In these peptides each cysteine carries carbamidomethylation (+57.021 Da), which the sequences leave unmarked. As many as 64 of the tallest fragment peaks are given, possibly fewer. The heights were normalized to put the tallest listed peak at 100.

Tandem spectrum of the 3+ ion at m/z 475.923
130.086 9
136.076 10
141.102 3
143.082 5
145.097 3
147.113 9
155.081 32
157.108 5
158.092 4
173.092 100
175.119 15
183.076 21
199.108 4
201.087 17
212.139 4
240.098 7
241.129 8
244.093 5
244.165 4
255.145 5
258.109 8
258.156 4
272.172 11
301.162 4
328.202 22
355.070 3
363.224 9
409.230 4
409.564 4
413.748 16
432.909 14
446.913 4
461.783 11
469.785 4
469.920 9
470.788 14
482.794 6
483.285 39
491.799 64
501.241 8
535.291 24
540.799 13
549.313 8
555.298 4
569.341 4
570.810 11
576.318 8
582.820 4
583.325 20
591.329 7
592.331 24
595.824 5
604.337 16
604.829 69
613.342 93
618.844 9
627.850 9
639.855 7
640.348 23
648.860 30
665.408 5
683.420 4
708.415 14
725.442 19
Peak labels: y1-H2O+ = 157.108 | y1-NH3+ = 158.092 | a2+ = 173.092 | y1+ = 175.119 | b2-H2O+ = 183.076 | int. PT = 199.108 | b2+ = 201.087 | b3-H2O+ = 240.098 | int. GAD = 244.093 | y2-NH3+ = 255.145 | b3+ = 258.109 | int. TR = 258.156 | y2+ = 272.172 | y6++ = 363.224 | y11+++ = 409.230 | y11+++ isotope = 409.564 | y12+++ = 432.909 | precursor-H2O+++ = 469.920 | y8-H2O++ = 482.794 | y8-NH3++ = 483.285 | y8++ = 491.799 | y9-NH3++ = 540.799 | y9++ = 549.313 | y10-NH3++ = 576.318 | y11-H2O++ = 604.337 | y11-NH3++ = 604.829 | y11++ = 613.342 | y12-H2O++ = 639.855 | y12-NH3++ = 640.348 | y12++ = 648.860 | y6-NH3+ = 708.415 | y6+ = 725.442
Call: [Acetyl]-SAGADTRPTVRPR
Certainty: secure, 99%
Calculated monoisotopic mass: 1424.7484 Da
Backbone bonds with an ion: 8 of 12
From protein: NADH dehydrogenase [ubiquinone] iron-sulfur protein 3, mitochondrial (NDUFS3, O75489)
Species: Homo sapiens
Stretches of unproven order: T6-R7, P8-R11

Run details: The biological material was derived from Homo sapiens. The sample: clinical group: histologically normal; time: fetal; material: heart; extract: SDS-PAGE gel protein fractionation; method: gel fractionation, LTQ Orbitrap Velos; fraction: 20. The technique used to fragment the peptides was HCD.